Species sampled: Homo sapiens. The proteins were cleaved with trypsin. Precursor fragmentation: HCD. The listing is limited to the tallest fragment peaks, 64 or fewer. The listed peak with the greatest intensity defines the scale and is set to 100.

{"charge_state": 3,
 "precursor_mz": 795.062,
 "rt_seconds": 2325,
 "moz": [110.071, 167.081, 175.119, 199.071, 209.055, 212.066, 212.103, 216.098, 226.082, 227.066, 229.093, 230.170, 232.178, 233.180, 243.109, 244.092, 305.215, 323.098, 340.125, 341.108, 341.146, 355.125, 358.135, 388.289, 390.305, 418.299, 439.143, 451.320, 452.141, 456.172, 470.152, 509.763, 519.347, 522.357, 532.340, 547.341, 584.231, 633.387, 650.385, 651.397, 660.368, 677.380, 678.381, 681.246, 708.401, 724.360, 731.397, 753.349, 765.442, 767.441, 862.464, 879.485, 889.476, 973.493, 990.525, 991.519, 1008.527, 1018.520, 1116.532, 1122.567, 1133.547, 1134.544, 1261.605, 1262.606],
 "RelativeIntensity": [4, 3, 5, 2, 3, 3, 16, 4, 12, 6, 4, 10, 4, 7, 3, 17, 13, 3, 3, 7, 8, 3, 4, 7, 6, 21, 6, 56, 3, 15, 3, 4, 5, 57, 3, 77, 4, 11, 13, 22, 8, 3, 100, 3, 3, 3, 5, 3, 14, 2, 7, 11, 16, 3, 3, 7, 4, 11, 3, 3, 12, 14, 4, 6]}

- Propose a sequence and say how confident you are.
  (tmtpro)-LEMPNEDQNENNEAK(tmtpro) - 0.99

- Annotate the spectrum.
  b3 (678.38), b2 (547.34), y2 (522.36), y1 (451.32), y3 (651.40), b1 (418.30), NE internal (244.09), b5 (889.48), PN internal (212.10), PNED internal (456.17), b7 isotope (1134.54), y4 (765.44), cleaved tag (305.22), a3 (650.39), NE-18 internal (226.08), b7 (1133.55), y3-18 (633.39), b6 (1018.52), y5 (879.49), PNE internal (341.15), b3-18 (660.37), y5-17 (862.46), a1 (390.31), b8 isotope (1262.61), a2 (519.35), DQN internal (358.14), NN internal (229.09), PNEDQ internal (584.23), b8 (1261.61), NE-28 internal (216.10), y6 (1008.53), y6-18 (990.53), QN internal (243.11), y7 (1122.57)

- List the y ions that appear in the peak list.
  y1, y2, y3, y4, y5, y6 and y7.

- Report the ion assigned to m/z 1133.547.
  What appears at m/z 1133.547 is b7, namely the first 7 residues (LEMPNED), charge 1+.